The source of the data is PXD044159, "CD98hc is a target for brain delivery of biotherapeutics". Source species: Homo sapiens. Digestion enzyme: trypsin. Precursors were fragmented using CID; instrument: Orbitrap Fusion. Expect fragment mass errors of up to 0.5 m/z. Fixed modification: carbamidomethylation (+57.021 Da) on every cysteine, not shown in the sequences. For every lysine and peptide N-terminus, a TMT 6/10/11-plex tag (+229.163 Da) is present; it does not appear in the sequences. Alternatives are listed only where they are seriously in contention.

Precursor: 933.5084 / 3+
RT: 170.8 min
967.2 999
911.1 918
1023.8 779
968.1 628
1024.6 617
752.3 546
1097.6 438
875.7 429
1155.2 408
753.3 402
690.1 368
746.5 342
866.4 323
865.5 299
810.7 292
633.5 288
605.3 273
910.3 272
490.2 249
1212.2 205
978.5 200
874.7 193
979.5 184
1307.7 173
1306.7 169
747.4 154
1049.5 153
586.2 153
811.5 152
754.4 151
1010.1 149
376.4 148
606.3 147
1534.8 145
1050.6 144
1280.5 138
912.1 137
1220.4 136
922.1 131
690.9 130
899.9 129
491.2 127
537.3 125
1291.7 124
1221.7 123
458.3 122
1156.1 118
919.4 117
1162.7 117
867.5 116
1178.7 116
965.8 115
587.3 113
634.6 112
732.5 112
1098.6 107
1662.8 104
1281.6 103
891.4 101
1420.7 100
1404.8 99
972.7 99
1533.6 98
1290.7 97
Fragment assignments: 376.4 is y1 +K, 490.2 is y2 +N, 605.3 is y3 +D, 752.3 is y4 +F, 865.5 is y5 +I, 978.5 is y6 +L, 1049.5 is y7 +A, 1178.7 is y8 +E, 1307.7 is y9 +Q[Deamidated], 1420.7 is y10 +I, 1533.6 is y11 +L, 899.9 is y13 2+ +HQ, 458.3 is b2 +ID, 586.2 is b3 +Q, 633.5 is b9 2+, 690.1 is b10 2+ +L, 746.5 is b11 2+ +I, 875.7 is b13 2+ +Q[Deamidated]E, 911.1 is b14 2+ +A, 967.2 is b15 2+ +L, 1023.8 is b16 2+ +I, 1097.6 is b17 2+ +F, 1155.2 is b18 2+ +D, 1212.2 is b19 2+ +N, 1290.7 is y9-NH3, 866.4 is b13-H2O 2+
Proposed peptide: IDQLEGDHQLIQ[Deamidated]EALIFDNK, highly likely, 85%
Modifications: deamidation on Q12; Molecular formula: C119[13C]8H202N28[15N]2O40; Calculated monoisotopic mass: 2797.4904 Da; Mass error: +4.6 ppm; Share of listed intensity explained: 56%; Cleavages seen: 14 of 19; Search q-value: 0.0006; Protein: Alpha-actinin-1 (ACTN1, P12814); Residues: 685-704; Organism: Homo sapiens; Measured neutral mass: 2797.503 Da